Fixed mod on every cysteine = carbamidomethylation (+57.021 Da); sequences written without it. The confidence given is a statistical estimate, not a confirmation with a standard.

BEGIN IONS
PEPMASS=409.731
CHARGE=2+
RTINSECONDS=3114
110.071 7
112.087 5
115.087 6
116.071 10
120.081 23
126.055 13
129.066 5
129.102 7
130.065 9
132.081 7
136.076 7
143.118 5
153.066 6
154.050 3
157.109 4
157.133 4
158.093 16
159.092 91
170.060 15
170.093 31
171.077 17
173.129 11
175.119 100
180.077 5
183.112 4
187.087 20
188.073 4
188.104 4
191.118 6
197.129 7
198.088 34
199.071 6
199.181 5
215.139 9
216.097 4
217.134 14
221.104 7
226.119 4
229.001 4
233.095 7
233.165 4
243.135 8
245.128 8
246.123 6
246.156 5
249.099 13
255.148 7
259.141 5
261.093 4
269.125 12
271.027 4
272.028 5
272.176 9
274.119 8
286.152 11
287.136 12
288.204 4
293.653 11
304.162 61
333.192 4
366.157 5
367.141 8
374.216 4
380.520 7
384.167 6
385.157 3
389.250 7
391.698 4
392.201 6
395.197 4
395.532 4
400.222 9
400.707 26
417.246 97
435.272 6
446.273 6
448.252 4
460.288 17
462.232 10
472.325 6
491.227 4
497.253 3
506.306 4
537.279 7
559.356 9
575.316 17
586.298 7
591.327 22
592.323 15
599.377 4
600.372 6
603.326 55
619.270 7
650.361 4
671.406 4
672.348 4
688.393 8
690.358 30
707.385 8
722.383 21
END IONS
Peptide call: AGVMALTR (prob. 90%)
PTMs: none
Calculated mass: 817.4480 Da
Matched intensity: 15%
Bond coverage: 6 of 7
Protein's organism: Mycobacterium tuberculosis
Order not fixed by the main ion series: L6-T7
Fragment annotation: 112.087 [imm(R-NH3)], 129.066 [b2], 157.109 [y1-H2O], 158.093 [y1-NH3], 175.119 [y1], 259.141 [y2-NH3], 374.216 [y7(2+)], 389.250 [y3], 460.288 [y4], 591.327 [y5]

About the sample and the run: The origin of the sample is Mycobacterium tuberculosis H37Rv. The digestion used trypsin. Tandem mass spectra were obtained on Orbitrap Eclipse.